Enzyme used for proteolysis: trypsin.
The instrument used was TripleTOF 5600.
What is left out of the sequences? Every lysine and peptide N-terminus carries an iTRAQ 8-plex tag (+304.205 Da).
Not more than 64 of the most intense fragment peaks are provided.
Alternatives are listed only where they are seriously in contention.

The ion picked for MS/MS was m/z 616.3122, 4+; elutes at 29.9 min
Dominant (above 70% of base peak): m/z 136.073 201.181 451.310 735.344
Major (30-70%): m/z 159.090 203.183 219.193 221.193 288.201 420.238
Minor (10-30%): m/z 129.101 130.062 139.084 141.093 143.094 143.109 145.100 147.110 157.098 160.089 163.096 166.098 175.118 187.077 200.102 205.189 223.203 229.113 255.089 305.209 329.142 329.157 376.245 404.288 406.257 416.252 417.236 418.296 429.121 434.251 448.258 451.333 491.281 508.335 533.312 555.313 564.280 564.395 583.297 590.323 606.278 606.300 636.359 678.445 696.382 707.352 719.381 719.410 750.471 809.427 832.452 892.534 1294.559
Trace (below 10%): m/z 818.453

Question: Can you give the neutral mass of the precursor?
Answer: 2461.220 Da, calculated as (m/z − 1.00728) × 4.

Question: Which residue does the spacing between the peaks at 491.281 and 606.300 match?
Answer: The two peaks differ by 115.019; this matches aspartate (D), residue mass 115.027.

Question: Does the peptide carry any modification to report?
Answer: Modifications to report: none.

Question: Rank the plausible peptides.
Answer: EGDEIDDTDYIVDNIK
Confidence: 0.99

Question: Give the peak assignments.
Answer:
y1: 451.310
y2: 564.395
y3: 678.445
y5: 892.534
b1: 434.251
b2: 491.281
b3: 606.300
b4: 735.344
b9: 1294.559
a1: 406.257
a4: 707.352
int. VDN: 329.142
Imm-Y: 136.073
tag ion: 305.209

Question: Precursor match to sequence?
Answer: Error in ppm: -5.1 (calculated m/z 616.3153).

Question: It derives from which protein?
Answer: S-layer protein (TEU_07190, A0A097QUH3), residues 478 to 493.

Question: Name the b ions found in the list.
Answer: b1, b2, b3, b4 and b9.